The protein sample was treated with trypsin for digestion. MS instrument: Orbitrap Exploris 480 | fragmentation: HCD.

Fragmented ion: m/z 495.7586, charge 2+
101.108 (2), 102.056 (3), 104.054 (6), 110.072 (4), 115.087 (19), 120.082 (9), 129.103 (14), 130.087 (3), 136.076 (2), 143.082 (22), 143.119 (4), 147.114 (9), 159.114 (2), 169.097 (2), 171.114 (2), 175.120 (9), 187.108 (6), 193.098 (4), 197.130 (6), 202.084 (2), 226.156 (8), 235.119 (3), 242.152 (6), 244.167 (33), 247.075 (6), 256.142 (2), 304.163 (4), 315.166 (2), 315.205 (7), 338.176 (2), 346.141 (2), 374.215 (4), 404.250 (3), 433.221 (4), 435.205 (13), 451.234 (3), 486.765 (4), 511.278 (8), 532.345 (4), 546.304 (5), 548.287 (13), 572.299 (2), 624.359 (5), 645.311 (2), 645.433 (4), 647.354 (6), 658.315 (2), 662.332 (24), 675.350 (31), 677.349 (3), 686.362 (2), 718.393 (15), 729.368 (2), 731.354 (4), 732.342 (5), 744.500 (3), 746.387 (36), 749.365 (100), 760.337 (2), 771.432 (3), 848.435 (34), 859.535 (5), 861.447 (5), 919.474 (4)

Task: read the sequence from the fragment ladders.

The precursor at m/z 495.7586, charge 2+, has a neutral mass of 989.503 Da.

Reading from the C-terminal end, the y series starts at water plus a proton (19.018):
y1 175.120: +156.102 = R
y2 304.163: +129.043 = E
y3 435.205: +131.042 = M
y4 548.287: +113.082 = L/I
y5 662.332: +114.045 = N
y6 749.365: +87.033 = S
y7 848.435: +99.070 = V
y8 919.474: +71.039 = A
What is left from the last y ion to MH+: 71.04 = A

Reading the b ions from the N-terminus, with a proton (1.007) as the start:
b2 143.082: +142.075 = tentatively A + A
b3 242.152: +99.070 = V

The matching sequence is AAVSNLMER, which has a calculated mass of 989.496 Da. Telling L from I takes more than these masses.

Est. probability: 0.99
Annotation: [(175.120, "y1"), (304.163, "y2"), (435.205, "y3"), (548.287, "y4"), (662.332, "y5"), (749.365, "y6"), (848.435, "y7"), (919.474, "y8"), (143.082, "b2"), (242.152, "b3"), (645.311, "y5-17"), (731.354, "y6-18"), (732.342, "y6-17"), (451.234, "y8-18^2+"), (115.087, "a2"), (143.119, "int. AV-28"), (159.114, "int. VS-28"), (169.097, "int. VS-18"), (171.114, "int. AV"), (187.108, "int. VS"), (202.084, "int. SN"), (315.166, "int. SNL"), (102.056, "immonium E"), (104.054, "immonium M")]
Probably co-isolated: RFEIEAPK/2 at m/z 495.28, with y1 147.114, y2 244.167, y3 315.205, b3 433.221, b4 546.304, b5 675.350, b6 746.387